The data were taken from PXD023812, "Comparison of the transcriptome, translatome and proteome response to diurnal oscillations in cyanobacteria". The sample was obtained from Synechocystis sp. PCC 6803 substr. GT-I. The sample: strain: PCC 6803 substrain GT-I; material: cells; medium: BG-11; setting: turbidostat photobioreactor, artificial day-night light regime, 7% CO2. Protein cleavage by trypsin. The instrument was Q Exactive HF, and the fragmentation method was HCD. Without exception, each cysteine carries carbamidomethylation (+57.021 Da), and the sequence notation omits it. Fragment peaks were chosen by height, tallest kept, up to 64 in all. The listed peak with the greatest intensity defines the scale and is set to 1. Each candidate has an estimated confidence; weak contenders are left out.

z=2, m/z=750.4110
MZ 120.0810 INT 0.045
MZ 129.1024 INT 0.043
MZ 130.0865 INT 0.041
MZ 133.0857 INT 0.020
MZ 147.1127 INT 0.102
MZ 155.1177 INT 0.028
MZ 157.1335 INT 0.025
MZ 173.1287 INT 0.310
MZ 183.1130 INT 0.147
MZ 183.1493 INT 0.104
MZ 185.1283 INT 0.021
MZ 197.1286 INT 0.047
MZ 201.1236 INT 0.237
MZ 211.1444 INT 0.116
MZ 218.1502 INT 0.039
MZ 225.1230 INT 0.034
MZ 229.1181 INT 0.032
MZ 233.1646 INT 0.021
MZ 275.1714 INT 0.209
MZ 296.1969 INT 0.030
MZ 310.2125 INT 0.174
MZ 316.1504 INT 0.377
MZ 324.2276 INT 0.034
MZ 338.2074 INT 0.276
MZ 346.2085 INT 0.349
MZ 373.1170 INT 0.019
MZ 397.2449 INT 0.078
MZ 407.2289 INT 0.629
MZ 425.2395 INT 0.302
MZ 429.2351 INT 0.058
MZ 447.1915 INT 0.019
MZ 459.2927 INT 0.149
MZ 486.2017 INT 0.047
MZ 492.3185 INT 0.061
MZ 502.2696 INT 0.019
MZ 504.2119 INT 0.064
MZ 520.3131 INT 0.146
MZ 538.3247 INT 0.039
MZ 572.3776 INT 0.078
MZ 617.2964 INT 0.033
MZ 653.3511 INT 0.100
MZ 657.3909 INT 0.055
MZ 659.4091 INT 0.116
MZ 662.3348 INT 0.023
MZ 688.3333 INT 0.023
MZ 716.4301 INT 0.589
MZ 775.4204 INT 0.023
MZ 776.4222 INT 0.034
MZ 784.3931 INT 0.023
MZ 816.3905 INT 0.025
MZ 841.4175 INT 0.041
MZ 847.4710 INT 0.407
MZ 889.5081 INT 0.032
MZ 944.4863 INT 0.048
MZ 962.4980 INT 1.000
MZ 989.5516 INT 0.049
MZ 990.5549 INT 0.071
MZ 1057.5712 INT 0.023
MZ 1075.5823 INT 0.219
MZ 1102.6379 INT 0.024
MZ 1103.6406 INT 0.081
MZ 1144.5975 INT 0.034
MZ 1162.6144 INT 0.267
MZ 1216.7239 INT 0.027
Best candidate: (pyro)-QLISLDMGSLIAGAK
Est. probability: 0.99
Not ruled out: none
Mods: cyclisation to pyroglutamate on the N-terminus; Bonds covered: 13 of 14; Protein: Chaperone protein ClpB 1 (clpB1, P74459); Residues: 238-252; Precursor neutral mass: 1498.807 Da
Assignments: 129.1024 is y1-H2O; 130.0865 is y1-NH3; 147.1127 is y1; 157.1335 is int(IA-CO); 185.1283 is int(IA); 197.1286 is a2; 201.1236 is y2-NH3; 218.1502 is y2; 225.1230 is b2; 229.1181 is int(LD); 275.1714 is y3; 310.2125 is a3; 316.1504 is int(SLD); 338.2074 is b3; 346.2085 is y4; 397.2449 is a4; 407.2289 is b4-H2O; 425.2395 is b4; 429.2351 is int(ISLD); 447.1915 is int(SLDM); 459.2927 is y5; 520.3131 is b5-H2O; 538.3247 is b5; 572.3776 is y6; 653.3511 is b6; 659.4091 is y7; 716.4301 is y8; 784.3931 is b7; 841.4175 is b8; 847.4710 is y9; 944.4863 is y10-H2O; 962.4980 is y10; 1057.5712 is y11-H2O; 1075.5823 is y11; 1144.5975 is y12-H2O; 1162.6144 is y12